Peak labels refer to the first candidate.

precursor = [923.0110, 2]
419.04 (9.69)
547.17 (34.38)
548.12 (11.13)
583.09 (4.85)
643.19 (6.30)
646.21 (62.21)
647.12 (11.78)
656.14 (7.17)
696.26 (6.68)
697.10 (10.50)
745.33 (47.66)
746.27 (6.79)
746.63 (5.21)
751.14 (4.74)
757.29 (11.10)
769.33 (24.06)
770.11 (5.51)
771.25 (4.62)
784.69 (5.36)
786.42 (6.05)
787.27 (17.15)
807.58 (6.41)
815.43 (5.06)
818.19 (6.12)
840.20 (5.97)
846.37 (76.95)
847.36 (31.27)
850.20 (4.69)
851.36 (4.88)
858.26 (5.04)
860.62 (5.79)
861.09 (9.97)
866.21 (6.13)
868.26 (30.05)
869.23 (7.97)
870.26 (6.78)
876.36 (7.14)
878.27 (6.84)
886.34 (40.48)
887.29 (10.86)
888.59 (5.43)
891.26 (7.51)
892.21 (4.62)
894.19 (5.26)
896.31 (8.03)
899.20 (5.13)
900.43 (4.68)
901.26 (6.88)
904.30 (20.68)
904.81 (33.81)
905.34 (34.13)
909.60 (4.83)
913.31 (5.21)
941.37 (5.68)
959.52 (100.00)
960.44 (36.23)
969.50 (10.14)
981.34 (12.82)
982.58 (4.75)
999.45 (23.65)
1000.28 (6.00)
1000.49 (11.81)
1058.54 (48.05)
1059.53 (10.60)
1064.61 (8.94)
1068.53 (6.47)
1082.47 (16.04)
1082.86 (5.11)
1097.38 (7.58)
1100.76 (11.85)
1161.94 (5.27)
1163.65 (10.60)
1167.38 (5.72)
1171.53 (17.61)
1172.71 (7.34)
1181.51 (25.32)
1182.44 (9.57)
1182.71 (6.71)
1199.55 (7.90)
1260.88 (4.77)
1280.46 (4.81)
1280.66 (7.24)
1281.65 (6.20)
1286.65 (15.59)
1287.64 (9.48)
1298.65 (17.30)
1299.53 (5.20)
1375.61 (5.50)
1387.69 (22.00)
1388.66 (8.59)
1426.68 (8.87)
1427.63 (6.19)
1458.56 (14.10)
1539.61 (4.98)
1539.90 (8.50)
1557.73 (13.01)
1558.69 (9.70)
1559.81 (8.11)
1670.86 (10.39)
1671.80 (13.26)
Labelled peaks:
  419.04 y3
  547.17 y4
  646.21 y5
  745.33 y6
  846.37 y7
  959.52 y8
  1058.54 y9
  1171.53 y10
  1286.65 y11
  1387.69 y12
  1559.81 y14
  787.27 b8
  886.34 b9
  999.45 b10
  1199.55 b12
  1298.65 b13
  1426.68 b14
  1557.73 b15
  1670.86 b16
  941.37 y8-H2O
  656.14 b7-H2O
  769.33 b8-H2O
  868.26 b9-H2O
  981.34 b10-H2O
  1082.47 b11-H2O
  1181.51 b12-H2O
  1280.66 b13-H2O
  1539.61 b15-H2O
  548.12 y4 isotope
  647.12 y5 isotope
  746.27 y6 isotope
  847.36 y7 isotope
  869.23 b9-H2O isotope
  887.29 b9 isotope
  960.44 y8 isotope
  1000.28 b10 isotope
  1059.53 y9 isotope
  1172.71 y10 isotope
  1182.44 b12-H2O isotope
  1281.65 b13-H2O isotope
  1287.64 y11 isotope
  1299.53 b13 isotope
  1388.66 y12 isotope
  1427.63 b14 isotope
  1558.69 b15 isotope
  1671.80 b16 isotope
Candidates:
  EGVTATDLVLTVVQMLR [confident]
Chemical formula: C80H141N21O26S
Precursor error: -0.2 ppm
Share of listed intensity explained: 68%
Bonds covered: 13 of 16
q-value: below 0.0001
Residues the ladder does not order: E1-V3, T4-A5

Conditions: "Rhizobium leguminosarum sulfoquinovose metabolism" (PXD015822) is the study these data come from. The analysed material came from Rhizobium cf. leguminosarum. Sample details: material: whole cell lysate; treatment: sulfoquinovose. Proteins were proteolysed with trypsin. Instrument: LTQ Orbitrap Elite, CID. The fragment scans are low resolution (about ±0.5 m/z).